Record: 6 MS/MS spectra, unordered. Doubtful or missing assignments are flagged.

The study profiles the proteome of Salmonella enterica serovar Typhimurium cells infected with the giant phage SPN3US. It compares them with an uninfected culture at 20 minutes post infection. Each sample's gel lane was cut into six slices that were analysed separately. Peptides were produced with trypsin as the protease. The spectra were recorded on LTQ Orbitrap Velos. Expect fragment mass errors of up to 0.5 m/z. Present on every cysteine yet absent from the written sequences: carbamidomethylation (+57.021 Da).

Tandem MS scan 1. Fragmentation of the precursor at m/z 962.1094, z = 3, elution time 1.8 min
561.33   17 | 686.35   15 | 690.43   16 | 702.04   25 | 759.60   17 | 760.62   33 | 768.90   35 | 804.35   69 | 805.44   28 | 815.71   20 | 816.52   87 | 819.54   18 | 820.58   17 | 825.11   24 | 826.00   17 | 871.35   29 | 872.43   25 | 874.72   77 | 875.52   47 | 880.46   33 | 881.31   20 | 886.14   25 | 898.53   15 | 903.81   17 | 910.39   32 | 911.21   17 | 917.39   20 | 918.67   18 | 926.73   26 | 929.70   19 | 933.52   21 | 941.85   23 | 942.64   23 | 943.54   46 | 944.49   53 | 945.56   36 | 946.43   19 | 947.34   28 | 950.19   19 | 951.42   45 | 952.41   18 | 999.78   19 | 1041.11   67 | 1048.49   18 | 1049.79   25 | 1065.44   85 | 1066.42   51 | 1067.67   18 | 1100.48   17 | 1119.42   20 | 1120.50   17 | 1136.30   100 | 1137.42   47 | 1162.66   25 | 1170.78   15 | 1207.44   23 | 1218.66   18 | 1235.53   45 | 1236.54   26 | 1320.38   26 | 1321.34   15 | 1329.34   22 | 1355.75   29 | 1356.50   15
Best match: EVPAFAADAN[Deamidated]GYLDTLVANFNEEDAAR (likely)
Ions assigned:
561.33   17 = y5 | 686.35   15 = b7 | 690.43   16 = y6 | 702.04   25 = unassigned | 759.60   17 = unassigned | 760.62   33 = unassigned | 768.90   35 = b15^2 | 804.35   69 = y7 | 805.44   28 = y7 iso1 | 815.71   20 = unassigned | 816.52   87 = b16-18^2 | 819.54   18 = unassigned | 820.58   17 = unassigned | 825.11   24 = unassigned | 826.00   17 = unassigned | 871.35   29 = unassigned | 872.43   25 = unassigned | 874.72   77 = b17^2 | 875.52   47 = unassigned | 880.46   33 = unassigned | 881.31   20 = unassigned | 886.14   25 = unassigned | 898.53   15 = unassigned | 903.81   17 = unassigned | 910.39   32 = b18^2 | 911.21   17 = unassigned | 917.39   20 = unassigned | 918.67   18 = unassigned | 926.73   26 = unassigned | 929.70   19 = unassigned | 933.52   21 = unassigned | 941.85   23 = unassigned | 942.64   23 = unassigned | 943.54   46 = unassigned | 944.49   53 = unassigned | 945.56   36 = unassigned | 946.43   19 = unassigned | 947.34   28 = unassigned | 950.19   19 = unassigned | 951.42   45 = y8 | 952.41   18 = y8 iso1 | 999.78   19 = unassigned | 1041.11   67 = b20^2 | 1048.49   18 = unassigned | 1049.79   25 = unassigned | 1065.44   85 = y9 | 1066.42   51 = y9 iso1 | 1067.67   18 = unassigned | 1100.48   17 = y20^2 | 1119.42   20 = y10-17 | 1120.50   17 = y10-17 iso1 | 1136.30   100 = y10 | 1137.42   47 = y10 iso1 | 1162.66   25 = unassigned | 1170.78   15 = unassigned | 1207.44   23 = b12 | 1218.66   18 = unassigned | 1235.53   45 = y11 | 1236.54   26 = y11 iso1 | 1320.38   26 = unassigned | 1321.34   15 = unassigned | 1329.34   22 = unassigned | 1355.75   29 = b26^2 | 1356.50   15 = unassigned

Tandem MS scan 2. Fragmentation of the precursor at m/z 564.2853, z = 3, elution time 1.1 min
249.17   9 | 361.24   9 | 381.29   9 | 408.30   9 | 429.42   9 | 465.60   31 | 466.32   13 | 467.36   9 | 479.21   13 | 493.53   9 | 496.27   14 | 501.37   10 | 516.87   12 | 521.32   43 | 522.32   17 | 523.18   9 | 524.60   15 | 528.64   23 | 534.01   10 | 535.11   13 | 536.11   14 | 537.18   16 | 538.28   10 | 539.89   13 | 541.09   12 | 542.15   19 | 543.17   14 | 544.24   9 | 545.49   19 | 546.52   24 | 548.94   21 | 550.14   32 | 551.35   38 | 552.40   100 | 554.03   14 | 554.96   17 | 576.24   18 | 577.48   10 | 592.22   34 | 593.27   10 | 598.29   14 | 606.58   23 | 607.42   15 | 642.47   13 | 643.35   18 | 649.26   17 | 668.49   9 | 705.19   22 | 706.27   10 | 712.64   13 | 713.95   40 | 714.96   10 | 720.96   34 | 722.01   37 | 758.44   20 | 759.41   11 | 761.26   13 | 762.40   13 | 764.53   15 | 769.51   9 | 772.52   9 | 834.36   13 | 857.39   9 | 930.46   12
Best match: [Acetyl]-AGATSEMAPALVAAFGGK (unlikely)
Ions assigned:
249.17   9 = unassigned | 361.24   9 = unassigned | 381.29   9 = unassigned | 408.30   9 = y4 | 429.42   9 = unassigned | 465.60   31 = b10^2 or y10^2 | 466.32   13 = unassigned | 467.36   9 = unassigned | 479.21   13 = y5 | 493.53   9 = unassigned | 496.27   14 = unassigned | 501.37   10 = y11^2 | 516.87   12 = unassigned | 521.32   43 = unassigned | 522.32   17 = unassigned | 523.18   9 = unassigned | 524.60   15 = unassigned | 528.64   23 = unassigned | 534.01   10 = unassigned | 535.11   13 = unassigned | 536.11   14 = unassigned | 537.18   16 = unassigned | 538.28   10 = unassigned | 539.89   13 = unassigned | 541.09   12 = unassigned | 542.15   19 = unassigned | 543.17   14 = unassigned | 544.24   9 = unassigned | 545.49   19 = unassigned | 546.52   24 = unassigned | 548.94   21 = unassigned | 550.14   32 = y6 | 551.35   38 = unassigned | 552.40   100 = unassigned | 554.03   14 = unassigned | 554.96   17 = unassigned | 576.24   18 = unassigned | 577.48   10 = unassigned | 592.22   34 = unassigned | 593.27   10 = unassigned | 598.29   14 = unassigned | 606.58   23 = unassigned | 607.42   15 = unassigned | 642.47   13 = b14^2 | 643.35   18 = unassigned | 649.26   17 = y7 | 668.49   9 = unassigned | 705.19   22 = unassigned | 706.27   10 = unassigned | 712.64   13 = unassigned | 713.95   40 = unassigned | 714.96   10 = unassigned | 720.96   34 = unassigned | 722.01   37 = unassigned | 758.44   20 = unassigned | 759.41   11 = unassigned | 761.26   13 = b8 or y16^2 | 762.40   13 = unassigned | 764.53   15 = unassigned | 769.51   9 = unassigned | 772.52   9 = unassigned | 834.36   13 = unassigned | 857.39   9 = unassigned | 930.46   12 = y10

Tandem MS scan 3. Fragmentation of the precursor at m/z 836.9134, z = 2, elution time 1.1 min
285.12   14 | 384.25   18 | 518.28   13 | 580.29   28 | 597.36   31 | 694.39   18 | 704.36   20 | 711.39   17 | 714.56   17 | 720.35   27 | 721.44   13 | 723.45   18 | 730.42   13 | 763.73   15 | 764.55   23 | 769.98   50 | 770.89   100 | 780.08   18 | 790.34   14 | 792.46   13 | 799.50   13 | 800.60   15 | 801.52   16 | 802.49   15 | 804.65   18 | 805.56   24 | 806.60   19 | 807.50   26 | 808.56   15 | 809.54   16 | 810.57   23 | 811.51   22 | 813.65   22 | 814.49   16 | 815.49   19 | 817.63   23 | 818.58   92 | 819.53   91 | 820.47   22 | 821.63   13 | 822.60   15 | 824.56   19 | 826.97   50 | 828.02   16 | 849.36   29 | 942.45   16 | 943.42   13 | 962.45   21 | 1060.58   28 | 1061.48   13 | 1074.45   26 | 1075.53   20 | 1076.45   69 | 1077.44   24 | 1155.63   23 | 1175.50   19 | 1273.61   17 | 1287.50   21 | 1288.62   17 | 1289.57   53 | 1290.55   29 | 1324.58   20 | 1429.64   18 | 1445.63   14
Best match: NLGVNVNLENQEW[Oxidation]K (likely)
Ions assigned:
285.12   14 = b3 | 384.25   18 = b4 | 518.28   13 = unassigned | 580.29   28 = b6-17 | 597.36   31 = b6 | 694.39   18 = b7-17 | 704.36   20 = unassigned | 711.39   17 = b7 | 714.56   17 = unassigned | 720.35   27 = y5 | 721.44   13 = y5 iso1 | 723.45   18 = y12^2 | 730.42   13 = unassigned | 763.73   15 = unassigned | 764.55   23 = unassigned | 769.98   50 = unassigned | 770.89   100 = y13-18^2 | 780.08   18 = y13^2 | 790.34   14 = unassigned | 792.46   13 = unassigned | 799.50   13 = unassigned | 800.60   15 = unassigned | 801.52   16 = unassigned | 802.49   15 = unassigned | 804.65   18 = unassigned | 805.56   24 = unassigned | 806.60   19 = unassigned | 807.50   26 = b8-17 | 808.56   15 = b8-17 iso1 | 809.54   16 = unassigned | 810.57   23 = unassigned | 811.51   22 = unassigned | 813.65   22 = unassigned | 814.49   16 = unassigned | 815.49   19 = unassigned | 817.63   23 = unassigned | 818.58   92 = unassigned | 819.53   91 = unassigned | 820.47   22 = unassigned | 821.63   13 = unassigned | 822.60   15 = unassigned | 824.56   19 = b8 | 826.97   50 = unassigned | 828.02   16 = unassigned | 849.36   29 = y6 | 942.45   16 = unassigned | 943.42   13 = unassigned | 962.45   21 = y7 | 1060.58   28 = unassigned | 1061.48   13 = unassigned | 1074.45   26 = unassigned | 1075.53   20 = unassigned | 1076.45   69 = y8 | 1077.44   24 = y8 iso1 | 1155.63   23 = unassigned | 1175.50   19 = y9 | 1273.61   17 = unassigned | 1287.50   21 = unassigned | 1288.62   17 = unassigned | 1289.57   53 = y10 | 1290.55   29 = y10 iso1 | 1324.58   20 = b12 | 1429.64   18 = unassigned | 1445.63   14 = y12

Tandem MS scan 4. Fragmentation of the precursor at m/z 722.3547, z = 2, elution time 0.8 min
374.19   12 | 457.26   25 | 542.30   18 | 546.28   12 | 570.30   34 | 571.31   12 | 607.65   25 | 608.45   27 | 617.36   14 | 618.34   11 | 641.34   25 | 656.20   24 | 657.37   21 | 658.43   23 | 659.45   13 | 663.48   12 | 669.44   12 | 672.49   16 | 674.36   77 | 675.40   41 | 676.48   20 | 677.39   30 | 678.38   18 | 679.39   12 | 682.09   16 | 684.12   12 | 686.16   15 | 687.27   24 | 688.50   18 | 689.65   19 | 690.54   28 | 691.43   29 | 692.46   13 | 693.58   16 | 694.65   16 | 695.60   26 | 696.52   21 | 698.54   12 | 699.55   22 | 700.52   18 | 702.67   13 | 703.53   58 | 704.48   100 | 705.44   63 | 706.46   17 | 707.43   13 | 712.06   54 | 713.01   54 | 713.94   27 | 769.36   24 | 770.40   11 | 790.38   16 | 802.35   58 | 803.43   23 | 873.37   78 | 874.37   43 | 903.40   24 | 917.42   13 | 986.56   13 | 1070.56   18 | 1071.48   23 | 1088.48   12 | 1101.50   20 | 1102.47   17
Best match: VEIDIAQ[Deamidated]GDNAAAR (unlikely); or VEIDIAQGDNAAAR as its M+1 isotope (unlikely); or VEIDIAQGDN[Deamidated]AAAR (unlikely)
Ions assigned (best match):
374.19   12 = unassigned | 457.26   25 = b4 | 542.30   18 = a5 | 546.28   12 = unassigned | 570.30   34 = b5 | 571.31   12 = b5 iso1 | 607.65   25 = unassigned | 608.45   27 = y12^2 | 617.36   14 = y6 | 618.34   11 = unassigned | 641.34   25 = b6 | 656.20   24 = unassigned | 657.37   21 = unassigned | 658.43   23 = unassigned | 659.45   13 = unassigned | 663.48   12 = unassigned | 669.44   12 = unassigned | 672.49   16 = unassigned | 674.36   77 = y7 | 675.40   41 = y7 iso1 | 676.48   20 = unassigned | 677.39   30 = unassigned | 678.38   18 = unassigned | 679.39   12 = unassigned | 682.09   16 = unassigned | 684.12   12 = unassigned | 686.16   15 = unassigned | 687.27   24 = unassigned | 688.50   18 = unassigned | 689.65   19 = unassigned | 690.54   28 = unassigned | 691.43   29 = unassigned | 692.46   13 = unassigned | 693.58   16 = unassigned | 694.65   16 = unassigned | 695.60   26 = unassigned | 696.52   21 = unassigned | 698.54   12 = unassigned | 699.55   22 = unassigned | 700.52   18 = unassigned | 702.67   13 = unassigned | 703.53   58 = unassigned | 704.48   100 = unassigned | 705.44   63 = unassigned | 706.46   17 = unassigned | 707.43   13 = unassigned | 712.06   54 = unassigned | 713.01   54 = parent-18^2 | 713.94   27 = unassigned | 769.36   24 = unassigned | 770.40   11 = unassigned | 790.38   16 = unassigned | 802.35   58 = unassigned | 803.43   23 = unassigned | 873.37   78 = unassigned | 874.37   43 = y9 | 903.40   24 = unassigned | 917.42   13 = unassigned | 986.56   13 = unassigned | 1070.56   18 = unassigned | 1071.48   23 = unassigned | 1088.48   12 = unassigned | 1101.50   20 = unassigned | 1102.47   17 = unassigned

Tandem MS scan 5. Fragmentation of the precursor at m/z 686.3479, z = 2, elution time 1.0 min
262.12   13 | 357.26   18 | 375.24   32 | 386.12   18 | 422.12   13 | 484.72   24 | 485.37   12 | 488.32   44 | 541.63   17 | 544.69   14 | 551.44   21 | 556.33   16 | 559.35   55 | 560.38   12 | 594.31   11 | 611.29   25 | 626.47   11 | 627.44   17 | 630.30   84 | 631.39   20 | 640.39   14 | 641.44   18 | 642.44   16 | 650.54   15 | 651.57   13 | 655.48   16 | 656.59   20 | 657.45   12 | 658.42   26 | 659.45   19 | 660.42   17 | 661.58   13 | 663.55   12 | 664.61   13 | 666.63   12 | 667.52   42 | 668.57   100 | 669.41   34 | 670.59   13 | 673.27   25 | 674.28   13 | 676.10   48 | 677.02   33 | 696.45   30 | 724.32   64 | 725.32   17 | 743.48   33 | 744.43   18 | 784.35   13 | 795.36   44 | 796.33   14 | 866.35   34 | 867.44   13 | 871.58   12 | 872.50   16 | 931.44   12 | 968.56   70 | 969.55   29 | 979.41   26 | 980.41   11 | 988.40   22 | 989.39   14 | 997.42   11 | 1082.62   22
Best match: Q[Deamidated]CNPQLAALLDK (probable)
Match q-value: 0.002
Ions assigned:
262.12   13 = y2 or a2 | 357.26   18 = y3-18 | 375.24   32 = y3 | 386.12   18 = b3-18 | 422.12   13 = unassigned | 484.72   24 = unassigned | 485.37   12 = unassigned | 488.32   44 = y4 | 541.63   17 = unassigned | 544.69   14 = unassigned | 551.44   21 = unassigned | 556.33   16 = unassigned | 559.35   55 = y5 | 560.38   12 = y5 iso1 | 594.31   11 = unassigned | 611.29   25 = b5-18 | 626.47   11 = unassigned | 627.44   17 = unassigned | 630.30   84 = y6 | 631.39   20 = y6 iso1 | 640.39   14 = unassigned | 641.44   18 = unassigned | 642.44   16 = unassigned | 650.54   15 = unassigned | 651.57   13 = unassigned | 655.48   16 = unassigned | 656.59   20 = unassigned | 657.45   12 = unassigned | 658.42   26 = unassigned | 659.45   19 = unassigned | 660.42   17 = unassigned | 661.58   13 = unassigned | 663.55   12 = unassigned | 664.61   13 = unassigned | 666.63   12 = unassigned | 667.52   42 = unassigned | 668.57   100 = unassigned | 669.41   34 = unassigned | 670.59   13 = unassigned | 673.27   25 = unassigned | 674.28   13 = unassigned | 676.10   48 = unassigned | 677.02   33 = unassigned | 696.45   30 = unassigned | 724.32   64 = b6-18 | 725.32   17 = unassigned | 743.48   33 = y7 | 744.43   18 = y7 iso1 | 784.35   13 = unassigned | 795.36   44 = b7-18 | 796.33   14 = unassigned | 866.35   34 = b8-18 | 867.44   13 = b8-18 iso1 | 871.58   12 = y8 | 872.50   16 = unassigned | 931.44   12 = unassigned | 968.56   70 = y9 | 969.55   29 = y9 iso1 | 979.41   26 = b9-18 | 980.41   11 = unassigned | 988.40   22 = unassigned | 989.39   14 = unassigned | 997.42   11 = b9 | 1082.62   22 = y10

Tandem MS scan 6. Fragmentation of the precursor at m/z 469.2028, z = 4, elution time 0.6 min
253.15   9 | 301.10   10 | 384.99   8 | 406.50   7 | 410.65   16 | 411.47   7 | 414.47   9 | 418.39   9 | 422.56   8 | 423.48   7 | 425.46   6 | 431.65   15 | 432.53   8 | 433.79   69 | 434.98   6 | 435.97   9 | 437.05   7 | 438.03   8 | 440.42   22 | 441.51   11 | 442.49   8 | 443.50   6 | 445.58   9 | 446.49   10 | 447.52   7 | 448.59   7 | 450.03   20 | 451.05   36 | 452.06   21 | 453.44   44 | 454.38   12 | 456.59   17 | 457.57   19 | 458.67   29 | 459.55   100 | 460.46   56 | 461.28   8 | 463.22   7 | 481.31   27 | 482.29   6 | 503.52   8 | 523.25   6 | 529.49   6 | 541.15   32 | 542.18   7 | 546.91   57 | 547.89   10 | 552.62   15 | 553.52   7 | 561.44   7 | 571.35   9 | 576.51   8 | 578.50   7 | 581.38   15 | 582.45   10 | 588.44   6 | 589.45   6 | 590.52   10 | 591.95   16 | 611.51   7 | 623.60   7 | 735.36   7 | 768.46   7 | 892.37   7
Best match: DHLDYHGDMAHYEAAK as its M+1 isotope (confident)
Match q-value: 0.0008
Ions assigned:
253.15   9 = b2 | 301.10   10 = unassigned | 384.99   8 = unassigned | 406.50   7 = unassigned | 410.65   16 = y11^3 or b7-18^2 | 411.47   7 = unassigned | 414.47   9 = unassigned | 418.39   9 = y4 | 422.56   8 = unassigned | 423.48   7 = unassigned | 425.46   6 = unassigned | 431.65   15 = b11^3 | 432.53   8 = unassigned | 433.79   69 = unassigned | 434.98   6 = unassigned | 435.97   9 = unassigned | 437.05   7 = unassigned | 438.03   8 = unassigned | 440.42   22 = unassigned | 441.51   11 = unassigned | 442.49   8 = unassigned | 443.50   6 = unassigned | 445.58   9 = unassigned | 446.49   10 = unassigned | 447.52   7 = unassigned | 448.59   7 = unassigned | 450.03   20 = unassigned | 451.05   36 = unassigned | 452.06   21 = unassigned | 453.44   44 = unassigned | 454.38   12 = unassigned | 456.59   17 = unassigned | 457.57   19 = unassigned | 458.67   29 = unassigned | 459.55   100 = unassigned | 460.46   56 = unassigned | 461.28   8 = unassigned | 463.22   7 = b4-18 | 481.31   27 = b4 | 482.29   6 = b4 iso1 | 503.52   8 = y13^3 | 523.25   6 = unassigned | 529.49   6 = unassigned | 541.15   32 = y14^3 | 542.18   7 = unassigned | 546.91   57 = y10^2 | 547.89   10 = unassigned | 552.62   15 = unassigned | 553.52   7 = unassigned | 561.44   7 = unassigned | 571.35   9 = unassigned | 576.51   8 = unassigned | 578.50   7 = b10^2 | 581.38   15 = y5 | 582.45   10 = unassigned | 588.44   6 = unassigned | 589.45   6 = unassigned | 590.52   10 = unassigned | 591.95   16 = unassigned | 611.51   7 = unassigned | 623.60   7 = unassigned | 735.36   7 = unassigned | 768.46   7 = unassigned | 892.37   7 = unassigned